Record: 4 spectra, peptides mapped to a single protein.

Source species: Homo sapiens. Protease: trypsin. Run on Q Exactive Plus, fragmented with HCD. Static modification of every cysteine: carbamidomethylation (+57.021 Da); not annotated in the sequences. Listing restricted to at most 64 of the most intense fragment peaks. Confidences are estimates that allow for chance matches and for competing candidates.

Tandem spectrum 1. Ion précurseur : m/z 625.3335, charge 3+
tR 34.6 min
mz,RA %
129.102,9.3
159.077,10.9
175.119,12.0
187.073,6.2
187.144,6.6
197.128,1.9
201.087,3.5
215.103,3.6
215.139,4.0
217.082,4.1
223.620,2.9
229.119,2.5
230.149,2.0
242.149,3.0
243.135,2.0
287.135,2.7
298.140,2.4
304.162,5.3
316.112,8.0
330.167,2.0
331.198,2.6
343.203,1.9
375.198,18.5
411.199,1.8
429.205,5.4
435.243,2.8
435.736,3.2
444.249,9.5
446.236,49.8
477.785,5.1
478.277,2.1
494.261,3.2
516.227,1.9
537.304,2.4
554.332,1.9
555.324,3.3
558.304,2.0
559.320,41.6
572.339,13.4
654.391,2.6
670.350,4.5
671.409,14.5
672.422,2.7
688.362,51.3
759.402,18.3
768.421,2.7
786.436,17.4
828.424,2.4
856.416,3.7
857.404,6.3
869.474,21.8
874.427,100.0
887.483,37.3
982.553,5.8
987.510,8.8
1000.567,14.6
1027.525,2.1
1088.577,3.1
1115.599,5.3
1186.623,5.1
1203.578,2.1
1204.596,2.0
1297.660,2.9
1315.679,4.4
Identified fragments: int(N[Deamidated]A-CO) (159.077), y1 (175.119), int(N[Deamidated]A) (187.073), int(TL-CO) (187.144), int(TL-H2O) (197.128), int(AE) (201.087), int(VD) (215.103), int(TL) (215.139), int(DT) (217.082), y4++ (223.620), int(LN[Deamidated]) (229.119), b2 (230.149), int(LQ) (242.149), int(EL) (243.135), y2-NH3 (287.135), y2 (304.162), int(N[Deamidated]AE) (316.112), int(DTL) (330.167), b3 (331.198), y3 (375.198), y4-NH3 (429.205), b8-H2O++ (435.243), b8-NH3++ (435.736), b8++ (444.249), y4 (446.236), y9++ (494.261), b5-H2O (554.332), b10++ (558.304), y5 (559.320), b5 (572.339), b6-NH3 (654.391), y6-H2O (670.350), b6 (671.409), y6 (688.362), y7 (759.402), b7-H2O (768.421), b7 (786.436), y8-H2O (856.416), y8-NH3 (857.404), b8-H2O (869.474), y8 (874.427), b8 (887.483), b9-H2O (982.553), y9 (987.510), b9 (1000.567), b10 (1115.599), b11 (1186.623), y11 (1203.578), b12-H2O (1297.660), b12 (1315.679)
Putative peptide: KTTLQVDTLN[Deamidated]AELAAER - 0.99

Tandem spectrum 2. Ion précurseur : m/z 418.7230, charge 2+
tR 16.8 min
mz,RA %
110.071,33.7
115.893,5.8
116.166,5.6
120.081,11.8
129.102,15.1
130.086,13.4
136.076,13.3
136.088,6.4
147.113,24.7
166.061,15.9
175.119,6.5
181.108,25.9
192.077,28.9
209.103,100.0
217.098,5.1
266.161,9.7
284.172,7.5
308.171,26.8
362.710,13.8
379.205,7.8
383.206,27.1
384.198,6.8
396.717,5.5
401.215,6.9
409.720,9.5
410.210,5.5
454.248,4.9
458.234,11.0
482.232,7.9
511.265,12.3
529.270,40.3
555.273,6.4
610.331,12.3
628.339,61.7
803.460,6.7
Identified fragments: imm H (110.071), y1-H2O (129.102), y1-NH3 (130.086), y1 (147.113), a2 (181.108), b2 (209.103), y2-H2O (266.161), y2 (284.172), b3 (308.171), b4 (379.205), y7++ (383.206), parent-H2O++ (409.720), parent-NH3++ (410.210), y4 (458.234), y5-H2O (511.265), y5 (529.270), y6-H2O (610.331), y6 (628.339)
Putative peptide: AHVASSHK - 0.99

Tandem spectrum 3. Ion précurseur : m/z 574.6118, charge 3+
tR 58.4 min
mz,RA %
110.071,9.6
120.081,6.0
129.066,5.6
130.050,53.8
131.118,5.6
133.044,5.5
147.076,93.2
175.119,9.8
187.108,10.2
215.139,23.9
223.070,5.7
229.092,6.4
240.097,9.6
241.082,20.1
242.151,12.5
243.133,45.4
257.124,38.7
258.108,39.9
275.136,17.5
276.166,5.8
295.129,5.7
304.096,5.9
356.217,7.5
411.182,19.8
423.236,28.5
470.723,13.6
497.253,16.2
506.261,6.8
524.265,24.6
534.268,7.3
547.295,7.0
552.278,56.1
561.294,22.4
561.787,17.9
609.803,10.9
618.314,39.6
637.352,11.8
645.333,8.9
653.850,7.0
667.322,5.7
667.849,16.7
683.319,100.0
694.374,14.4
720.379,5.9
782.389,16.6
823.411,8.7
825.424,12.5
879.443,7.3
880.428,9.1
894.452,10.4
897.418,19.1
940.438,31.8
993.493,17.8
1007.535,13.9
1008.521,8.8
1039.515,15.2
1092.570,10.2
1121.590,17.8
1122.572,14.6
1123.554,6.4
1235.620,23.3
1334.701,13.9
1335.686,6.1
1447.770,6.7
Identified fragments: imm H (110.071), imm F (120.081), imm C(cam) (133.044), y1 (175.119), y2 (276.166), int(GMN[Deamidated]) (304.096), b3 (411.182), y3 (423.236), b8++ (470.723), b4-H2O (506.261), b4 (524.265), y4-H2O (534.268), y4 (552.278), b5 (637.352), y5 (683.319), b6 (694.374), y6 (782.389), b7 (825.424), y7 (897.418), b8 (940.438), b9 (1039.515)
Putative peptide: LCHLLGMN[Deamidated]VMEFTR - 0.99

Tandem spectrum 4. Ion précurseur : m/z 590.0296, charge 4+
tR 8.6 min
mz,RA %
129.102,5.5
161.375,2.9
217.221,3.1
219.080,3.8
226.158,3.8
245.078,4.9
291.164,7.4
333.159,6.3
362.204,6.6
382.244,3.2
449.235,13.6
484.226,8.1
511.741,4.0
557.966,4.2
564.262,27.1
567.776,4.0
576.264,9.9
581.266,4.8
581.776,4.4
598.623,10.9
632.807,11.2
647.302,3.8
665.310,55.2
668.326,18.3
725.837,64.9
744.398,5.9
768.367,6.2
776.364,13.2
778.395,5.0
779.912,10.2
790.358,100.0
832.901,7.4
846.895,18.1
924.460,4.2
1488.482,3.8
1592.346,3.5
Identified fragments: y1-H2O (129.102), int(DE) (245.078), y3 (291.164), y7++ (333.159), y4 (362.204), y5 (449.235), b12+++ (484.226), b8++ (511.741), y6 (564.262), b9++ (576.264), b15+++ (598.623), b10++ (632.807), y7-H2O (647.302), y7 (665.310), b11++ (668.326), b12++ (725.837), y8 (778.395), b13++ (790.358), b14++ (846.895)
Putative peptide: RHAEQERDELADEITN[Deamidated]SASGK - 0.98

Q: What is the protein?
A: Myosin-10 (MYH10, P35580).